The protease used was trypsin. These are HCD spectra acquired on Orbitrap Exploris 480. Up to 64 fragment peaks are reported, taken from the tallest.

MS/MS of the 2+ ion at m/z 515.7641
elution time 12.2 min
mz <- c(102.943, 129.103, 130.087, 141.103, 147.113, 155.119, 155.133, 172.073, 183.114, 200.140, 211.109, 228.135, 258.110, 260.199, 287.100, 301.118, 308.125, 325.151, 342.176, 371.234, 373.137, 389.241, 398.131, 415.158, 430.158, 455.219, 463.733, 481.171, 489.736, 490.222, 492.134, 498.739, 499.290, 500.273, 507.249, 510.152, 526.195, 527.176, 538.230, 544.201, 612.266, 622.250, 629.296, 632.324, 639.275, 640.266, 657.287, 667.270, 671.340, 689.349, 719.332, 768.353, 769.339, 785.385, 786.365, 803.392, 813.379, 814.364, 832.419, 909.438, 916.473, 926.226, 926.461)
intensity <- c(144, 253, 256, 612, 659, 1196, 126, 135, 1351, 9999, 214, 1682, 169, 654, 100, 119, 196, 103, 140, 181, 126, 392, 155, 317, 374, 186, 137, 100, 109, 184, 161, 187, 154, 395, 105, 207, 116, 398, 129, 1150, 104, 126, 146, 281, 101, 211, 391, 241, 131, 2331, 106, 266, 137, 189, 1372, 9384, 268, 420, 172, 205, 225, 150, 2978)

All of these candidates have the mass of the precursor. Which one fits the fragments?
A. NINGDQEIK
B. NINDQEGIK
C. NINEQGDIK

A
b and y ions matched to peaks: 9 for A, 7 for B and 7 for C.

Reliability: 0.99
Interpreted peaks: 147.113 y1; 260.199 y2; 389.241 y3; 632.324 y5; 689.349 y6; 803.392 y7; 916.473 y8; 228.135 b2; 342.176 b3; 129.103 y1-H2O; 130.087 y1-NH3; 371.234 y3-H2O; 499.290 y4-H2O; 500.273 y4-NH3; 671.340 y6-H2O; 785.385 y7-H2O; 786.365 y7-NH3; 211.109 b2-NH3; 325.151 b3-NH3; 200.140 a2; 507.249 precursor-NH3++; 172.073 int. NG; 258.110 int. QE; 287.100 int. NGD; 301.118 int. GDQ; 373.137 int. DQE; 415.158 int. NGDQ; 430.158 int. GDQE